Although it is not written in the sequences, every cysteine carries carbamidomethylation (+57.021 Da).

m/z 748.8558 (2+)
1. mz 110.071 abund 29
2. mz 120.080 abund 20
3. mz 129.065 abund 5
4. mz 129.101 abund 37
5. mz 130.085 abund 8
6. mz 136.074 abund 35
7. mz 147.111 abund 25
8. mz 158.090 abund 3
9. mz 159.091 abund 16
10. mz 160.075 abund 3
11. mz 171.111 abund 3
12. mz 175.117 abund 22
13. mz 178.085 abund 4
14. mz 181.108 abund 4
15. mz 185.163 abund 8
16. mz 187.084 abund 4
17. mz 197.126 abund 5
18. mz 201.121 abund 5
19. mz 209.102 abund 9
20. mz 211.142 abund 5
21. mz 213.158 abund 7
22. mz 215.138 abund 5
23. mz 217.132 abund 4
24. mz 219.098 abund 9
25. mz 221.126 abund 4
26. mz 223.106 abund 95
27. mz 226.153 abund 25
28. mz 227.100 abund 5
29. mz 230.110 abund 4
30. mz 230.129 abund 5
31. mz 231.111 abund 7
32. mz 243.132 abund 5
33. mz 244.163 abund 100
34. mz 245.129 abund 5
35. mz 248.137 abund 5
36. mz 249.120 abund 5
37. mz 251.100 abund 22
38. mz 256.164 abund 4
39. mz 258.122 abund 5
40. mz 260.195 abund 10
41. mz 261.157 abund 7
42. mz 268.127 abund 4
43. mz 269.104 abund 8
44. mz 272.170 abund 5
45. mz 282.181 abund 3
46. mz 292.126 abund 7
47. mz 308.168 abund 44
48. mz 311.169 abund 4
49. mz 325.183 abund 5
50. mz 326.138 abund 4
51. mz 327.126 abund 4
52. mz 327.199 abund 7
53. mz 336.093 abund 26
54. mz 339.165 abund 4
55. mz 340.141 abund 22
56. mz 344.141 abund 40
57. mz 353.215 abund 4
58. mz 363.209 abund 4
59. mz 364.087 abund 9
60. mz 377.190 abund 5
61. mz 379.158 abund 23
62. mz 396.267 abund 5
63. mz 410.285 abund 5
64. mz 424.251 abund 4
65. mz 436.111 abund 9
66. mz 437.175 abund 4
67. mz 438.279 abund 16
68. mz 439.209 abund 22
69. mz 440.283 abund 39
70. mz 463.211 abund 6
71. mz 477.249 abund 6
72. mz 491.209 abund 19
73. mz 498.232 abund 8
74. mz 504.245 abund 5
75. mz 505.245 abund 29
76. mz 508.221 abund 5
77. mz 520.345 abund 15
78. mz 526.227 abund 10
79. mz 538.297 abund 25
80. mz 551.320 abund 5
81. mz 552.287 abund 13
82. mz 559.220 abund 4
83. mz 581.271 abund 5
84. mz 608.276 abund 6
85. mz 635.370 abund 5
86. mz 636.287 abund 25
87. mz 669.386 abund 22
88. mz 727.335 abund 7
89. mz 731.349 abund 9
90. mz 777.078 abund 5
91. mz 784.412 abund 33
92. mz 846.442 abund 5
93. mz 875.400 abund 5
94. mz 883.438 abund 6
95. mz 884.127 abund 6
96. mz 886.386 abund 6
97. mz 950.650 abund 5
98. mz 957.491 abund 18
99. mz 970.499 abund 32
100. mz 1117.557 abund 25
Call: SYQFWDTQPVPK at M+1
Conf.: high, 90%
Modifications: none
Molecular formula: C71H98N16O20
Cleavages seen: 8 of 11
Precursor neutral mass: 1495.697 Da (M+1 peak)
Stretches of unproven order: S1-Y2, T7-Q8, P9-V10
Fragment matches: 147.111 [y1] | 244.163 [y2] | 440.283 [y4] | 669.386 [y6] | 784.412 [y7] | 970.499 [y8] | 1117.557 [y9] | 251.100 [b2] | 379.158 [b3] | 526.227 [b4] | 129.101 [y1-H2O] | 130.085 [y1-NH3] | 226.153 [y2-H2O] | 223.106 [a2] | 498.232 [a4] | 197.126 [int(PV)] | 230.110 [int(TQ)] | 292.126 [int(YQ)] | 325.183 [int(QPV)] | 120.080 [F immonium] | 136.074 [Y immonium] | 159.091 [W immonium]

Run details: Taxonomy: Homo sapiens. For digestion, trypsin was used. The technique used to fragment the peptides was HCD.